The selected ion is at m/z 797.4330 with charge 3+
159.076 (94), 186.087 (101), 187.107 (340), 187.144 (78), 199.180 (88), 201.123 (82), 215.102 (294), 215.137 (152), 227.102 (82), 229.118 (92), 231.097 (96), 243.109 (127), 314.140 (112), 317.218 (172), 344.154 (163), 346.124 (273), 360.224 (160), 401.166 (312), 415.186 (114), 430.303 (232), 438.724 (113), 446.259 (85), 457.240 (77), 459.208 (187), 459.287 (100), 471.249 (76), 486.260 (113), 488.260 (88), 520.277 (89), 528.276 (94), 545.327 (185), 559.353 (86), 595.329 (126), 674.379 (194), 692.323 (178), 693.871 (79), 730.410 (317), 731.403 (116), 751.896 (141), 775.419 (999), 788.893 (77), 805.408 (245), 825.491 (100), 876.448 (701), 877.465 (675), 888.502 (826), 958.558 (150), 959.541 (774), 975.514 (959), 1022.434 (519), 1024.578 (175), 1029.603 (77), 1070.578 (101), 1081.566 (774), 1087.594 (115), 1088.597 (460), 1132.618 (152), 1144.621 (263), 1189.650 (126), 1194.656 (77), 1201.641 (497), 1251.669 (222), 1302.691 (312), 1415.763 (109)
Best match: KDYLGDIAVLTGGQAITEDLGIK (confidence 99%)
Chemical formula: C106H176N26O36 | Precursor mass error: +1.3 ppm | Matched intensity: 63% | Bond coverage: 16 of 22 | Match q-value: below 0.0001 | Source protein: Chaperonin GroEL (groEL, O67943) | Species: Aquifex aeolicus | Measured neutral mass: 2389.277 Da
Ions assigned: 775.419: y7, 975.514: b9, 888.502: y8, 959.541: y9, 876.448: b8, 1201.641: y12, 1088.597: b10, 1302.691: y13, 346.124: int. TED, 1144.621: y11, 805.408: b7, 430.303: y4, 674.379: y6, 459.208: int. ITED, 545.327: y5, 692.323: b6, 317.218: y3, 344.154: int. TGGQ, 215.137: int. LT, 751.896: b15²⁺, 243.109: int. GGQ, 595.329: b11²⁺, 1189.650: b11, 1087.594: y10, 438.724: b8²⁺, 1415.763: y14, 1070.578: b10-H2O, 186.087: int. GQ, 231.097: int. TE, 159.076: int. TG, 229.118: int. DI, 520.277: b4, 488.260: b9²⁺, 201.123: int. DI-CO, 227.102: b2-NH3, 187.144: int. LT-CO
Likely co-fragmented peptide: DVEGLGFFGDVVNVK (2+, m/z 797.91): 215.102: b2, 360.224: y3, 401.166: b4, 730.410: y7, 1081.566: y10, 1194.656: y11, 1251.669: y12

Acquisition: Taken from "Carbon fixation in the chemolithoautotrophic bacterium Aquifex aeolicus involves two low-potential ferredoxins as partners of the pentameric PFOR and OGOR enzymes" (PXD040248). Origin (species): Aquifex aeolicus. Proteolysis was carried out with trypsin. The measurements used Q Exactive as the mass spectrometer and HCD for fragmentation.